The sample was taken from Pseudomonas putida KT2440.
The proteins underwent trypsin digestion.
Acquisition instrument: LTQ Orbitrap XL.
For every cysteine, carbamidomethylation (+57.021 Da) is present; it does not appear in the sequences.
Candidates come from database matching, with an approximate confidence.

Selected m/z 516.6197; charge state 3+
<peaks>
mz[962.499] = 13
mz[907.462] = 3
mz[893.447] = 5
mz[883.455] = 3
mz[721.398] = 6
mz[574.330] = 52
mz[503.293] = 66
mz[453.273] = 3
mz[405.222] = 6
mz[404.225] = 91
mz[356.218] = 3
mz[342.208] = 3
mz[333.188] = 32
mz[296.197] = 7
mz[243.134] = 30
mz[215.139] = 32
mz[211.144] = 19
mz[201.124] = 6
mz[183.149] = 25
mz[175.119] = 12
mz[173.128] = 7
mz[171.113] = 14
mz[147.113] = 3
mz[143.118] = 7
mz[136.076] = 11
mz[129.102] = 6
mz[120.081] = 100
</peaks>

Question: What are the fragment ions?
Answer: y1 +R (175.119) | y3 +AS (333.188) | y4 +A (404.225) | y5 +V (503.293) | y6 +A (574.330) | y7 +F (721.398) | y9 +DA (907.462) | b2 +VT (201.124) | b3-18 (296.197) | a2 (173.128) | internal AV-28 (143.118) | internal AV (171.113) | internal TL (215.139) | imm(F) (120.081)

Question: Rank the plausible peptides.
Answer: VTLLDVDAFAVAASR, probability 99%